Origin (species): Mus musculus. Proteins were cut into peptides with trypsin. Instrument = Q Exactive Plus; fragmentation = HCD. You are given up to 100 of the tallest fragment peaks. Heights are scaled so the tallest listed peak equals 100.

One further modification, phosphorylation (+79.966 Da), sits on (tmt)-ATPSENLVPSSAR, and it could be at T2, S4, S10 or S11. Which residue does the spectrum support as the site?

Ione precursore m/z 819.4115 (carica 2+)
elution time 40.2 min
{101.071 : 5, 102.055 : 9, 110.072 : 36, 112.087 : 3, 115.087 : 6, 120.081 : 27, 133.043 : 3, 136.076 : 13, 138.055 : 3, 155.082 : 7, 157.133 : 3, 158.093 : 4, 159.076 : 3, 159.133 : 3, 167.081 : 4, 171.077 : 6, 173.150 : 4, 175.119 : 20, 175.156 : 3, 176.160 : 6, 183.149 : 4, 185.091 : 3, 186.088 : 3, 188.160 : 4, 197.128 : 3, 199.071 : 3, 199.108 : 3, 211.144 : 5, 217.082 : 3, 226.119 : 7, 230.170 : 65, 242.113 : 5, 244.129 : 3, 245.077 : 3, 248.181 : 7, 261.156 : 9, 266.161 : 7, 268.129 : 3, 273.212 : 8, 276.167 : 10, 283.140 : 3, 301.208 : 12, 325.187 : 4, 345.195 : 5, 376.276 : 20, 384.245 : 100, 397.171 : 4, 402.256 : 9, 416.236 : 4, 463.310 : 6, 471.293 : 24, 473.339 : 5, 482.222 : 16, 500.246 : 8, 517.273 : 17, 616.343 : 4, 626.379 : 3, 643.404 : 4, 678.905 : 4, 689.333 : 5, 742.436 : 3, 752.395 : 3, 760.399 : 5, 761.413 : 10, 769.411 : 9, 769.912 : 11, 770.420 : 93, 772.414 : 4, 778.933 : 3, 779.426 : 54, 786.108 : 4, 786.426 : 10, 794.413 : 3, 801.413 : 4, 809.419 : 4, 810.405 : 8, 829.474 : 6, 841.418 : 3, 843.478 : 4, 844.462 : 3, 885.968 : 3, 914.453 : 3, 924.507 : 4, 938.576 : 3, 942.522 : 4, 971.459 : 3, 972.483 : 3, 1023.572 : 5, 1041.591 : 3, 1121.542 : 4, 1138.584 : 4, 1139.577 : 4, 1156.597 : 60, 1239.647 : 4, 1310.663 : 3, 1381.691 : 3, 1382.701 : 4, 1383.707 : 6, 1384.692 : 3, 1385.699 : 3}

It is on T2, making the peptide (tmt)-AT(ph)PSENLVPSSAR. A fit to b2 at 482.222 and y11 at 1156.597 is obtained with T2 and not with S4. Agreement with b2 at 482.222, y5 at 517.273 and y11 at 1156.597 is found for T2 but not for S10. Evidence: b2 at 482.222, y5 at 517.273 and y11 at 1156.597. Fits T2. Does not fit S11.

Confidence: confident
What each peak is: y1 175.12; y5 517.27; y6 616.34; y11 1156.60; b1 301.21; b2 482.22; b8 1121.54; y1-NH3 158.09; y5-NH3 500.25; y11-H2O 1138.58; y11-NH3 1139.58; b2-H3PO4 384.25; b7-H3PO4 924.51; b8-H3PO4 1023.57; a1 273.21; prec-H3PO4²⁺ 770.42; prec-H2O²⁺ 810.41; Imm-E 102.06; Imm-R-NH3 112.09; intact tag 230.17